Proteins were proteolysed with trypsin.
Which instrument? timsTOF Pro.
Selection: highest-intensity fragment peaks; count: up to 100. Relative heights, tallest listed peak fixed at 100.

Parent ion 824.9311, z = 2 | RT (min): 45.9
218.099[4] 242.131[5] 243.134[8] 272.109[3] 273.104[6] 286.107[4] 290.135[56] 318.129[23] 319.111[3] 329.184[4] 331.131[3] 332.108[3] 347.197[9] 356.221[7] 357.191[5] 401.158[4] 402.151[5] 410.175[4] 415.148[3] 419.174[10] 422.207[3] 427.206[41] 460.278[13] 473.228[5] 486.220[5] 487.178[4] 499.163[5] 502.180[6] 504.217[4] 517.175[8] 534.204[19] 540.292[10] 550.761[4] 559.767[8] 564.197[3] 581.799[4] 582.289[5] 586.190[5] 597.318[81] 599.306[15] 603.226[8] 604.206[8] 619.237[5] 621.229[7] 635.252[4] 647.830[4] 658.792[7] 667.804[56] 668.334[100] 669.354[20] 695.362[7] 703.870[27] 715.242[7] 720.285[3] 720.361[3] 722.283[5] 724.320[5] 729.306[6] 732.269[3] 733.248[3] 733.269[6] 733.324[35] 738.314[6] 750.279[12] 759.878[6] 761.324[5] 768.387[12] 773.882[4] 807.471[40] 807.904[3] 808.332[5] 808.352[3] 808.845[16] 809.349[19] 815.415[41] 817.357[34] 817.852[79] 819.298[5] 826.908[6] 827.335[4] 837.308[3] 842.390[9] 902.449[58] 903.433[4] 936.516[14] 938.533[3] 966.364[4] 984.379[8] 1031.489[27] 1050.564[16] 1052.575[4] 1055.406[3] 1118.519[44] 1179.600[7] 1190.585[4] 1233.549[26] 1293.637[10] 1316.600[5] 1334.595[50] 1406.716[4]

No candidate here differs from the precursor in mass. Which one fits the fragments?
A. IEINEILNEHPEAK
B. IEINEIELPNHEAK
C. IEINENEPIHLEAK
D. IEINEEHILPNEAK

C; IEINENEPIHLEAK.

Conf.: very high
Fragment assignments:
347.20  y3
460.28  y4
807.47  y7
936.52  y8
1050.56  y9
1179.60  y10
1293.64  y11
1406.72  y12
703.87  y12²⁺
768.39  y13²⁺
243.13  b2
356.22  b3
599.31  b5
842.39  b7
329.18  y3-H2O
581.80  y10-NH3²⁺
695.36  y12-NH3²⁺
759.88  y13-NH3²⁺